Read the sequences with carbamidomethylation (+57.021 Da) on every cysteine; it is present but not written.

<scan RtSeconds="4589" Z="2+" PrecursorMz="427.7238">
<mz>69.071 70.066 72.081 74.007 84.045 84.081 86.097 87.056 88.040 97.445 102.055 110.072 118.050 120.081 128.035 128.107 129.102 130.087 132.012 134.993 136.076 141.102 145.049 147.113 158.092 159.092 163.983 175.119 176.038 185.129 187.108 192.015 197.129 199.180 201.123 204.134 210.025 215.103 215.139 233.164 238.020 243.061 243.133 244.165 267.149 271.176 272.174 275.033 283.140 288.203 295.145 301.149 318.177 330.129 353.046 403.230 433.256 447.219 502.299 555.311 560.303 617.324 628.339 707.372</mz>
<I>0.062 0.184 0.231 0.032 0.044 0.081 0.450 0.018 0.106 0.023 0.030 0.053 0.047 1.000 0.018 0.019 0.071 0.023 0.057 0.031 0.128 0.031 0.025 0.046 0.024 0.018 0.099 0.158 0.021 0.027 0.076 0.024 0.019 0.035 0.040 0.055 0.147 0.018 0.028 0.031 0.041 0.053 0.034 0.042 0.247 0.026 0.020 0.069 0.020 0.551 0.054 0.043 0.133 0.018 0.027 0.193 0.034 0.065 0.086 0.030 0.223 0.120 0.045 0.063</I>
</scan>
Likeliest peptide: FFLENGK
ID confidence: confident
Theoretical neutral mass: 853.4334 Da | Mass error: -0.4 ppm | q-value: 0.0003 | Source protein: Synaptic vesicle glycoprotein 2A (Sv2a, Q9JIS5) | Position in protein: 360-366 | Protein's organism: Mus musculus | Precursor neutral mass: 853.433 Da | Order taken from the database: none
Fragment assignments: 120.081 (immonium F), 86.097 (immonium L/I), 267.149 (a2+), 560.303 (y5+), 318.177 (y3+), 84.081 (immonium K-NH3), 187.108 (y2-NH3+), 129.102 (y1-H2O+), 447.219 (y4+), 707.372 (y6+), 204.134 (y2+), 295.145 (b2+), 147.113 (y1+), 84.045 (immonium E-H2O), 301.149 (y3-NH3+), 243.133 (LE internal), 102.055 (immonium E), 215.139 (LE-CO internal), 130.087 (y1-NH3+), 87.056 (immonium N)

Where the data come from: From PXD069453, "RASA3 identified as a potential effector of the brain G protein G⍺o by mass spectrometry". Sample source (organism): Mus musculus. The sample: material: whole brain lysate immunoprecipitate; treatment: anti-Gαo IP, GTPγS; dose: 100 µM nucleotide; extract: gel plug in-gel tryptic digest. Enzymatic digestion was performed using trypsin. Instrument: Q Exactive Plus (fragmentation by HCD).